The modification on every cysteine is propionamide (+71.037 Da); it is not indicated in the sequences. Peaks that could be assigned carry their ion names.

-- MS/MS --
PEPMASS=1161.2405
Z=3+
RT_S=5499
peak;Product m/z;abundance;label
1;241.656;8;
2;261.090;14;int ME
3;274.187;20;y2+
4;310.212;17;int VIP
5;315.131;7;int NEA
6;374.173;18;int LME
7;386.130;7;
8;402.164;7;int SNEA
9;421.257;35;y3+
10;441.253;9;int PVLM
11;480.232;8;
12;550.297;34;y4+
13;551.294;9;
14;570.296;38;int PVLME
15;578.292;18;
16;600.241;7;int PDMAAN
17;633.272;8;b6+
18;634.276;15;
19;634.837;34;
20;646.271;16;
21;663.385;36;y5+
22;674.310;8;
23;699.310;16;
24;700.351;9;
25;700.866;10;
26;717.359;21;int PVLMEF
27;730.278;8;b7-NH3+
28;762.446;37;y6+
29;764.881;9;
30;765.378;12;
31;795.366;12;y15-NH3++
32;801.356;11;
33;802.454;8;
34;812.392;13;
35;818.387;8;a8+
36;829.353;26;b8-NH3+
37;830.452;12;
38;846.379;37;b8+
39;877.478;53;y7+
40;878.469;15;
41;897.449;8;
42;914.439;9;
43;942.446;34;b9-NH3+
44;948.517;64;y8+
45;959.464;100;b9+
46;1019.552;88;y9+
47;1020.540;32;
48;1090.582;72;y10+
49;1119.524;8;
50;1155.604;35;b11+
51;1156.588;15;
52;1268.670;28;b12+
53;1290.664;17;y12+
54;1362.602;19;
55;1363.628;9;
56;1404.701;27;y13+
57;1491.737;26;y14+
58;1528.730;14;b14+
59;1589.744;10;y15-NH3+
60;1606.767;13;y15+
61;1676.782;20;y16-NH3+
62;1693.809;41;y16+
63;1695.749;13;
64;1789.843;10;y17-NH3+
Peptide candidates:
1) FPDMAANVIPVLMEFLSDSNEAAAADVLEFVR | 0.99
Modifications: none; Chemical formula: C156H241N37O49S2; Monoisotopic mass: 3480.6945 Da; Error: +1.5 ppm; Intensity explained: 75%; Cleavages seen: 20 of 31; Observed mass: 3480.700 Da; Order not shown by the fragments: F1-A6, N7-V8, P10-V11, M13-E14, F15-L16, E21-A22, V31-R32

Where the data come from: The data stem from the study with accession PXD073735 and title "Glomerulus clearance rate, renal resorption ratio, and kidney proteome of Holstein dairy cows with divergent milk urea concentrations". This sample is of Bos taurus origin. For digestion, trypsin was used. Data were collected on Q Exactive HF.